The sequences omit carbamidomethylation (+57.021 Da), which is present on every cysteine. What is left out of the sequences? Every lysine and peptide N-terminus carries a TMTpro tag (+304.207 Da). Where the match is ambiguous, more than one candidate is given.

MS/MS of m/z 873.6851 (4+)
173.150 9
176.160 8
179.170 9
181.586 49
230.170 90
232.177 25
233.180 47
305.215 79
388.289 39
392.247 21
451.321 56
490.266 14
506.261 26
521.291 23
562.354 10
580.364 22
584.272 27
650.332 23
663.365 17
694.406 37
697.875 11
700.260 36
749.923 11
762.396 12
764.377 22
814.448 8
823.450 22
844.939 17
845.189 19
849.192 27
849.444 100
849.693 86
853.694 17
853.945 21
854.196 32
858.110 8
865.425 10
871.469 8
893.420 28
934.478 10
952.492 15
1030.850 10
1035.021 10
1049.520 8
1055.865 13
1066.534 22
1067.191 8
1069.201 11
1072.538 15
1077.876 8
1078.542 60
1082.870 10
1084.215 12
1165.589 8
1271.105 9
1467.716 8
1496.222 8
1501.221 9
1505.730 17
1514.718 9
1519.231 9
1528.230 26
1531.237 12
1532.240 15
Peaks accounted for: y1 +K = 451.321 | y2 +E = 580.364 | y3 +N = 694.406 | y4 +E = 823.450 | y5 +E = 952.492 | y6 +N = 1066.534 | y7++ +K = 749.923 | y8++ +E = 814.448 | y9++ +N = 871.469 | b1 +S = 392.247 | b2 +E = 521.291 | b3 +E = 650.332 | b4 +N = 764.377 | b5 +E = 893.420 | b6++ +K = 663.365 | y2-H2O = 562.354 | y5-H2O = 934.478 | y12-H3PO4++ = 1035.021 | b7-H3PO4++ = 697.875 | b8-H3PO4++ = 762.396 | a5 = 865.425 | p-H3PO4++++ = 849.192 | cleaved tag = 305.215 | p-H3PO4++++ isotope = 849.444 | p-H3PO4++++ 2nd isotope = 849.693
Suggested sequence: SEENEKS(+79.97)EENEKNEENEK
P(correct): 99%
PTMs: phosphorylation on S7
Theoretical neutral mass: 3490.7095 Da
Mass error: +0.5 ppm
Cleavages seen: 15 of 17
Protein: RNA-binding protein 25, putative (PF3D7_0610200, C6KSU9)
Protein positions: 154-171
Neutral mass: 3490.711 Da

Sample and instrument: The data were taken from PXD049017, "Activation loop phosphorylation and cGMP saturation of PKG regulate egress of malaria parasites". Organism: Plasmodium falciparum 3D7. Conditions of this sample: strain: 3D7; material: schizonts; treatment: compound 2 for 2 h then washout for 15 min; extract: phosphopeptides (SMOAC TiO2 and Fe-NTA), high pH reversed-phase fraction; tmt mix: PKG-GFP control, pkg T695A and pkg T695E lines (rapamycin treated), 3 biological x 2 technical replicates; fraction: 4. Enzymatic digestion was performed using trypsin. Acquired on Orbitrap Eclipse with HCD.